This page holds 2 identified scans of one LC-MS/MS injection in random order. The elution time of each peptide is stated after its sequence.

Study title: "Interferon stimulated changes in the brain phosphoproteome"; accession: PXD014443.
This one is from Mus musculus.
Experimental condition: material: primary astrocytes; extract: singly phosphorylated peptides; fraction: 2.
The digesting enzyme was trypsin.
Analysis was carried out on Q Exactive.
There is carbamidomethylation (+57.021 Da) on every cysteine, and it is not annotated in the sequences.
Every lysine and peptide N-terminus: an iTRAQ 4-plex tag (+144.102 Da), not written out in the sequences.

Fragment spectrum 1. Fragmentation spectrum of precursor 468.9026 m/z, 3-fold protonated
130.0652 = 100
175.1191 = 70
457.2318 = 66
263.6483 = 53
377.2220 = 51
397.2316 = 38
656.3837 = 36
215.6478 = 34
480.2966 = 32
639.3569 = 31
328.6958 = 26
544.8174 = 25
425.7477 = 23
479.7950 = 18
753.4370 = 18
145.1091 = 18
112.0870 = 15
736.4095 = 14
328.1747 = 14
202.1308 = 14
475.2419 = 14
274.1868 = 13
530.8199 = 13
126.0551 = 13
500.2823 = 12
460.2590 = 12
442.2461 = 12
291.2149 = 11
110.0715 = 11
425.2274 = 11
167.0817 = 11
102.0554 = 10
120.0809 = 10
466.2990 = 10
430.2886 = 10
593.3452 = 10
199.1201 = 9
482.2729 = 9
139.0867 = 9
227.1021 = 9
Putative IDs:
1) GWS(+79.97)PPPEVRR (confidence 0.99)
Assignments: 175.1191: y1 +R, 430.2886: y3 +VR, 215.6478: y3++, 656.3837: y5 +PE, 328.6958: y5++, 753.4370: y6 +P, 377.2220: y6++, 425.7477: y7++ +P, 202.1308: b1 +G, 639.3569: y5-NH3, 736.4095: y6-NH3, 460.2590: y8-H3PO4++, 457.2318: b3-H3PO4, 227.1021: int PE, 482.2729: int PEVR, 102.0554: immonium E, 112.0870: immonium R-NH3, 145.1091: whole tag
Retention time: 85.2 min

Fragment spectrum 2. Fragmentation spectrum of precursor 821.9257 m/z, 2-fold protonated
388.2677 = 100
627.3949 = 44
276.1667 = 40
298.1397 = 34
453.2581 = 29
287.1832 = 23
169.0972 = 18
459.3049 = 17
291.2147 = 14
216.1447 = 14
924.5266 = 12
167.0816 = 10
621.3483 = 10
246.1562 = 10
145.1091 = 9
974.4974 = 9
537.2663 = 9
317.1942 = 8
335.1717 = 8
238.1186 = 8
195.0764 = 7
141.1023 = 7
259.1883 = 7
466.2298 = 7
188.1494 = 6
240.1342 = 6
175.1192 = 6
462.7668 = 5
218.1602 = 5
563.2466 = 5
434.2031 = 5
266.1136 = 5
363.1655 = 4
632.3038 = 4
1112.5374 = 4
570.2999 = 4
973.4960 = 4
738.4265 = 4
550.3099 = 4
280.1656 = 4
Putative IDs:
1) AAPS(+79.97)PAPAEPAAPK (confidence 0.99)
Assignments: 291.2147: y1 +K, 388.2677: y2 +P, 459.3049: y3 +A, 627.3949: y5 +PA, 924.5266: y8 +PAE, 462.7668: y8++, 216.1447: b1 +A, 287.1832: b2 +A, 738.4265: y6-H2O, 453.2581: b4-H3PO4, 550.3099: b5-H3PO4, 621.3483: b6-H3PO4, 188.1494: a1, 259.1883: a2, 141.1023: int AP-CO, 169.0972: int AP, 240.1342: int APA, 298.1397: int PAE, 466.2298: int PAPAE, 537.2663: int PAEPAA, 145.1091: whole tag
Retention time: 67.3 min